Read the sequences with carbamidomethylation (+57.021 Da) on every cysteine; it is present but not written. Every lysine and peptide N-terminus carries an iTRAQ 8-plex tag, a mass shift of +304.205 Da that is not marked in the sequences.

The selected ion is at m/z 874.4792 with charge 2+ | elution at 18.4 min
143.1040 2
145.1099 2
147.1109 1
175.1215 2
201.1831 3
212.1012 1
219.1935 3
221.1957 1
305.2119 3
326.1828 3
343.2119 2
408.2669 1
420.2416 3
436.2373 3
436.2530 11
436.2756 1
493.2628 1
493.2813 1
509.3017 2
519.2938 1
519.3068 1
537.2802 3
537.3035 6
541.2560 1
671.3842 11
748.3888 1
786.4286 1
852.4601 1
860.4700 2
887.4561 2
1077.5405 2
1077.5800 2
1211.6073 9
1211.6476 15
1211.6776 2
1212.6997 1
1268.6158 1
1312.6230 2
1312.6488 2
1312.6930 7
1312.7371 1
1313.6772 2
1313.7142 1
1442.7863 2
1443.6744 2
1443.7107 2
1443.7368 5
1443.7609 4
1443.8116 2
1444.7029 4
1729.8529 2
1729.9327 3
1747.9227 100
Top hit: MTPNITDISQPAR
Match confidence: 99%
Modified residues: only the fixed ones; Chemical formula: C67[13C]7H126N21[15N]O24S; Monoisotopic mass: 1746.9241 Da; Mass error: +11.3 ppm; Matched intensity: 27%; Backbone bonds with an ion: 7 of 12; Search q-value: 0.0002
Peak labels: 175.12 = y1, 305.21 = intact tag, 326.18 = y3-NH3, 343.21 = y3, 436.25 = b1, 509.30 = a2, 519.29 = b2-H2O, 537.30 = b2, 671.38 = y6, 748.39 = b4, 887.46 = y8, 1077.54 = b7, 1211.65 = y11, 1312.69 = y12

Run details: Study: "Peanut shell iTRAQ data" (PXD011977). Material from Arachis hypogaea was analysed. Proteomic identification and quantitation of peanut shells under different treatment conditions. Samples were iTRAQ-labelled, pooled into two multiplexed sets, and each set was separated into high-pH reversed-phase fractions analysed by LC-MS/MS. Recorded for this sample: run type: fraction series; material: shell; extract: high-pH reversed-phase peptide fraction; itraq channels: mixed treatment conditions. Protease used: trypsin. Spectra from TripleTOF 5600.